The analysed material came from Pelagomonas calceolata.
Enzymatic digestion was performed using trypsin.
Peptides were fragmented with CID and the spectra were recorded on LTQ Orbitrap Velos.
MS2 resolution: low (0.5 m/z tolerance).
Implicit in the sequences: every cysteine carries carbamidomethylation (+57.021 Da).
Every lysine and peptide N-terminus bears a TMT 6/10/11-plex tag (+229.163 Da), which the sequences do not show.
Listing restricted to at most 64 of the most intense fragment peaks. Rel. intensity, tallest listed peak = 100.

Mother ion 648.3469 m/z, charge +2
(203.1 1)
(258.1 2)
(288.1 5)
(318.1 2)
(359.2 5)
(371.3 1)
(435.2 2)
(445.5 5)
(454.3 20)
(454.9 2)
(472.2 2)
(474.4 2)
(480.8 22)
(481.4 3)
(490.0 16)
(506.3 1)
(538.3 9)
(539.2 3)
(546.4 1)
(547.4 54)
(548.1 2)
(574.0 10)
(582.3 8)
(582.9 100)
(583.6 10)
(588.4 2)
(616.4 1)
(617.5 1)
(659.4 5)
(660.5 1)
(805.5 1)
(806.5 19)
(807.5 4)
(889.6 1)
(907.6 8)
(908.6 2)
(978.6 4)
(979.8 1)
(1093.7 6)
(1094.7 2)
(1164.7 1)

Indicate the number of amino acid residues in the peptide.
Peptide length = 10 residues.

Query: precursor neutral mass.
1294.679 Da, from (m/z − 1.00728) × 2.

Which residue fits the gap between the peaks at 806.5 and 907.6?
The step is 101.1; threonine (T) has residue mass 101.0 and matches it.

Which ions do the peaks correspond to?
806.5,b5
907.6,b6
1093.7,b8
659.4,b4
978.6,b7
807.5,b5 iso1
588.4,b3
1094.7,b8 iso1
908.6,b6 iso1
660.5,b4 iso1
979.8,b7 iso1
889.6,b6-18

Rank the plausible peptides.
MINAFTADAL
P(correct): 0.99